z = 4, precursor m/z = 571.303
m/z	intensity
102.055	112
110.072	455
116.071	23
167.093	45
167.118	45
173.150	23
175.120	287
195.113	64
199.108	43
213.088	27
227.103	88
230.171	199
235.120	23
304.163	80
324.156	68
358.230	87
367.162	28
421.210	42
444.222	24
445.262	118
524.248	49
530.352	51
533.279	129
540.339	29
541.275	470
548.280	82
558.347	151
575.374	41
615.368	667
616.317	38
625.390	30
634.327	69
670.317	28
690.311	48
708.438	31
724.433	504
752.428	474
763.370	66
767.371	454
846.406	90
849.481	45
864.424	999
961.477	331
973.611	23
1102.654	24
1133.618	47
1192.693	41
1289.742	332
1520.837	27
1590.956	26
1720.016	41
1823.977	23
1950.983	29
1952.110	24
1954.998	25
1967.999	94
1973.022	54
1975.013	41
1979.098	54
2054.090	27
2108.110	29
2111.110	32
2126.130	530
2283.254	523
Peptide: [+229.1629]-TSDTETEPSK[+229.1629]TVSTANR
Estimated confidence: confident, 99%
PTMs: a TMT 6/10/11-plex tag on the N-terminus and a TMT 6/10/11-plex tag on K10
Chemical formula: C88[13C]8H162N24[15N]2O37
Matched intensity: 28%
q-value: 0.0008
Organism: Homo sapiens
Fragment ions: y_1 = 175.120, y_5 = 548.280, y_9 = 1192.693, y_10 = 1289.742, b_3 = 533.279, b_4 = 634.327, b_5 = 763.370, b_6 = 864.424, y_4-NH3 = 444.222, b_4-H2O = 616.317, b_6-H2O = 846.406, immonium E = 102.055, tag ion = 230.171

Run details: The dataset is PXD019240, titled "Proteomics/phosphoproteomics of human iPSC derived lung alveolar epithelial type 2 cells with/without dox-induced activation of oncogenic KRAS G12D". Material from Homo sapiens was analysed. Conditions of this sample: strain: iPSC line with NKX2-1 GFP and SFTPC tdTomato reporters; material: iPSC-derived alveolar epithelial type 2 cells; genotype: doxycycline-inducible KRAS G12D in AAVS1; extract: whole proteome; tmt mix: doxycycline vs vehicle. Protein digestion was performed with trypsin. The mass spectrometer used for acquisition was Q Exactive HF-X. Fragments with a clear isotope pattern were recalculated as singly charged ions.